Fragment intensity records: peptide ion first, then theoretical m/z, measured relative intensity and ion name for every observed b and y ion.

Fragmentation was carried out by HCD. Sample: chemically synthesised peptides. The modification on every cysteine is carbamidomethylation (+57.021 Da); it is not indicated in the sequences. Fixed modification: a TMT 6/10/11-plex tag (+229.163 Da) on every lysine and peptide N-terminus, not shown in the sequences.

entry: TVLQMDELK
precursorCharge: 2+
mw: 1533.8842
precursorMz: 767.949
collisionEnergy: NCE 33
msms:
- mass: 331.218
  intensity: 87
  ion: "b1"
- mass: 376.276
  intensity: 80
  ion: "y1"
- mass: 430.286
  intensity: 99
  ion: "b2"
- mass: 489.360
  intensity: 53
  ion: "y2"
- mass: 543.370
  intensity: 81
  ion: "b3"
- mass: 618.402
  intensity: 100
  ion: "y3"
- mass: 671.429
  intensity: 70
  ion: "b4"
- mass: 733.429
  intensity: 50
  ion: "y4"
- mass: 802.469
  intensity: 27
  ion: "b5"
- mass: 864.470
  intensity: 63
  ion: "y5"
- mass: 917.496
  intensity: 86
  ion: "b6"
- mass: 992.528
  intensity: 60
  ion: "y6"
- mass: 1046.539
  intensity: 53
  ion: "b7"
- mass: 1105.612
  intensity: 77
  ion: "y7"
- mass: 1159.623
  intensity: 33
  ion: "b8"
- mass: 1204.681
  intensity: 44
  ion: "y8"

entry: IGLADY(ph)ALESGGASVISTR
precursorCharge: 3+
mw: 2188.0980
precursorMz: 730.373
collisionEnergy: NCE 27
msms:
- mass: 175.119
  intensity: 11
  ion: "y1"
- mass: 343.254
  intensity: 11
  ion: "b1"
- mass: 363.199
  intensity: 33
  ion: "y3"
- mass: 476.283
  intensity: 28
  ion: "y4"
- mass: 575.351
  intensity: 15
  ion: "y5"
- mass: 584.397
  intensity: 9
  ion: "b4"
- mass: 662.383
  intensity: 43
  ion: "y6"
- mass: 699.424
  intensity: 19
  ion: "b5"
- mass: 733.420
  intensity: 18
  ion: "y7"
- mass: 790.442
  intensity: 45
  ion: "y8"
- mass: 847.463
  intensity: 58
  ion: "y9"
- mass: 934.495
  intensity: 74
  ion: "y10"
- mass: 942.453
  intensity: 27
  ion: "b6"
- mass: 1013.491
  intensity: 100
  ion: "b7"
- mass: 1063.538
  intensity: 32
  ion: "y11"
- mass: 1126.575
  intensity: 28
  ion: "b8"
- mass: 1255.617
  intensity: 17
  ion: "b9"

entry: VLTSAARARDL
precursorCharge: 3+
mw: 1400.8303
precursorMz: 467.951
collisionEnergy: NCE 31
msms:
- mass: 132.102
  intensity: 15
  ion: "y1"
- mass: 247.129
  intensity: 15
  ion: "y2"
- mass: 329.239
  intensity: 73
  ion: "b1"
- mass: 403.230
  intensity: 12
  ion: "y3"
- mass: 442.323
  intensity: 100
  ion: "b2"
- mass: 464.793
  intensity: 27
  ion: "b7^2"
- mass: 474.267
  intensity: 62
  ion: "y4"
- mass: 480.765
  intensity: 31
  ion: "y9^2"
- mass: 537.307
  intensity: 42
  ion: "y10^2"
- mass: 543.370
  intensity: 62
  ion: "b3"
- mass: 630.402
  intensity: 54
  ion: "b4"
- mass: 701.440
  intensity: 31
  ion: "b5"
- mass: 772.477
  intensity: 8
  ion: "b6"

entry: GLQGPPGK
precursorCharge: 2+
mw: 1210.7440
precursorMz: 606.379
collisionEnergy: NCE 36
msms:
- mass: 287.192
  intensity: 36
  ion: "b1"
- mass: 376.276
  intensity: 22
  ion: "y1"
- mass: 400.276
  intensity: 47
  ion: "b2"
- mass: 528.334
  intensity: 92
  ion: "b3"
- mass: 530.350
  intensity: 41
  ion: "y3"
- mass: 585.356
  intensity: 74
  ion: "b4"
- mass: 627.403
  intensity: 87
  ion: "y4"
- mass: 682.409
  intensity: 10
  ion: "b5"
- mass: 684.424
  intensity: 100
  ion: "y5"
- mass: 812.483
  intensity: 26
  ion: "y6"
- mass: 925.567
  intensity: 11
  ion: "y7"

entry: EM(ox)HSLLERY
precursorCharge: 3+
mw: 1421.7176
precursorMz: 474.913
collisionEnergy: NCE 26
msms:
- mass: 182.081
  intensity: 15
  ion: "y1"
- mass: 290.658
  intensity: 5
  ion: "y4^2"
- mass: 322.157
  intensity: 49
  ion: "b3^2"
- mass: 338.182
  intensity: 7
  ion: "y2"
- mass: 359.213
  intensity: 16
  ion: "b1"
- mass: 365.673
  intensity: 58
  ion: "b4^2"
- mass: 390.716
  intensity: 4
  ion: "y6^2"
- mass: 422.215
  intensity: 13
  ion: "b5^2"
- mass: 459.246
  intensity: 7
  ion: "y7^2"
- mass: 467.225
  intensity: 26
  ion: "y3"
- mass: 478.757
  intensity: 6
  ion: "b6^2"
- mass: 506.248
  intensity: 23
  ion: "b2"
- mass: 532.763
  intensity: 12
  ion: "y8^2"
- mass: 543.279
  intensity: 3
  ion: "b7^2"
- mass: 580.309
  intensity: 97
  ion: "y4"
- mass: 643.307
  intensity: 15
  ion: "b3"
- mass: 693.393
  intensity: 100
  ion: "y5"
- mass: 780.425
  intensity: 99
  ion: "y6"
- mass: 917.484
  intensity: 3
  ion: "y7"